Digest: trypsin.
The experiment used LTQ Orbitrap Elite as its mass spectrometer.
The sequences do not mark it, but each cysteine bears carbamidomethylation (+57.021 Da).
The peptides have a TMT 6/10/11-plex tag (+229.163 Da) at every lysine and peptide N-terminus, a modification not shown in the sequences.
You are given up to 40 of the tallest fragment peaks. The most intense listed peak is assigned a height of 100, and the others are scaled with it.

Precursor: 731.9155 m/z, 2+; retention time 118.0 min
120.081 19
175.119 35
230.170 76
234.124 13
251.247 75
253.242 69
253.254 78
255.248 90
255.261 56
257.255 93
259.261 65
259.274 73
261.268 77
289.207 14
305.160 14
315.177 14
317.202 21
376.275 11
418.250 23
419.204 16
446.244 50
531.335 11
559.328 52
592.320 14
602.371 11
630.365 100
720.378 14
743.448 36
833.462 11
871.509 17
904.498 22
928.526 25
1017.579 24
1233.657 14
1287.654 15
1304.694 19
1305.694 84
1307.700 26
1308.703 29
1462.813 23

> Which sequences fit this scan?
SELAIQGVNFR
Estimated confidence: 0.99

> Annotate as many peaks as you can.
120.081 imm(F), 175.119 y_1, 230.170 whole tag, 289.207 a_1, 305.160 y_2-NH3, 317.202 b_1, 418.250 a_2, 419.204 y_3-NH3, 446.244 b_2, 531.335 a_3, 559.328 b_3, 592.320 y_5, 602.371 a_4, 630.365 b_4, 720.378 y_6, 743.448 b_5, 833.462 y_7, 871.509 b_6, 904.498 y_8, 928.526 b_7, 1017.579 y_9, 1462.813 prec

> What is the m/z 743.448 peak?
m/z 743.448: b_5, the first 5 residues (SELAI), charge 1+.

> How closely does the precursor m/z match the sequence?
The m/z calculates to 731.9144, so the error is +1.5 ppm.

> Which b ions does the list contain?
b1, b2, b3, b4, b5, b6 and b7.